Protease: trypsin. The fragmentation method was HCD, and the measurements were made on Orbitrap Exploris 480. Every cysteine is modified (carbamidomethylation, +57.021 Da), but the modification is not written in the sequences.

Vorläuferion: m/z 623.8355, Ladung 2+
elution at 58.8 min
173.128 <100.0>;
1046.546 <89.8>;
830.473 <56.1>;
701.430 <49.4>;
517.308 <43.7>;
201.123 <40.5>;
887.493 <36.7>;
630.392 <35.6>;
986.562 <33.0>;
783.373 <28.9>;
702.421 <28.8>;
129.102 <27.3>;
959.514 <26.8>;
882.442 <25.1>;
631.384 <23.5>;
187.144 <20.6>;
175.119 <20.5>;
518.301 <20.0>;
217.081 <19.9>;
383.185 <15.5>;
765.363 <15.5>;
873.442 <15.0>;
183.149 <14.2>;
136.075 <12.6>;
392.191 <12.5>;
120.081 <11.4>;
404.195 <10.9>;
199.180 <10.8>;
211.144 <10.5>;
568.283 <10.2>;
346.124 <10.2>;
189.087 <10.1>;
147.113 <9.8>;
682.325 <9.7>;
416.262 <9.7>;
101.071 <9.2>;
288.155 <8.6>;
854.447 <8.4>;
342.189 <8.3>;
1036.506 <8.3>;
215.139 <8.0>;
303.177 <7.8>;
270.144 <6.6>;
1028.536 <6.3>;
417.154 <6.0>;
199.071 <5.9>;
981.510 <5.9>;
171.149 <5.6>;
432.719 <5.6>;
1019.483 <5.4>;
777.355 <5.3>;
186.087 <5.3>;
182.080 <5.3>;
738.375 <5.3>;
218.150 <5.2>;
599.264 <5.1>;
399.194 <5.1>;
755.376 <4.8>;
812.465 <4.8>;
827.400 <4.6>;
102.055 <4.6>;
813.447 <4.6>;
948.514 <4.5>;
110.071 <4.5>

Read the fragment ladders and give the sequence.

Precursor neutral mass is 1245.656 Da (m/z 623.8355, charge state 2+).

y ions in order from the C-terminus, measured from water plus a proton (19.018):
y1 175.119: +156.101 = R
y2 303.177: +128.058 = Q
y3 416.262: +113.085 = L/I
y4 517.308: +101.046 = T
y5 630.392: +113.084 = L/I
y6 701.430: +71.038 = A
y7 830.473: +129.043 = E
y8 959.514: +129.041 = E
y9 1046.546: +87.032 = S
Difference between MH+ and the last y ion: 200.12 = possibly L/I + S, or T + V (order not shown)

In the b series, reading runs from the N-terminus and begins at a proton (1.007):
b2 201.123: +200.116 = possibly L/I + S, or T + V (order not shown)
b3 288.155: +87.032 = S

The steps fix {200.116}SEEALTLQR, where a mass stands for residues that they leave open. Any L could be I.

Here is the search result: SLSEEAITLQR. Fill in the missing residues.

200.116: SL, 200.116 by calculation
Peptide mass: 1245.656 Da (calculated).

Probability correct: 99%
Assigned peaks:
175.12	y1+
303.18	y2+
416.26	y3+
517.31	y4+
630.39	y5+
701.43	y6+
830.47	y7+
959.51	y8+
1046.55	y9+
201.12	b2+
288.16	b3+
812.47	y7-H2O+
813.45	y7-NH3+
1028.54	y9-H2O+
270.14	b3-H2O+
599.26	b6-H2O+
173.13	a2+
187.14	int(IT-CO)
189.09	int(SE-CO)
199.07	int(SE-H2O)
215.14	int(IT)
217.08	int(SE)
346.12	int(SEE)
101.07	Imm-Q
102.06	Imm-E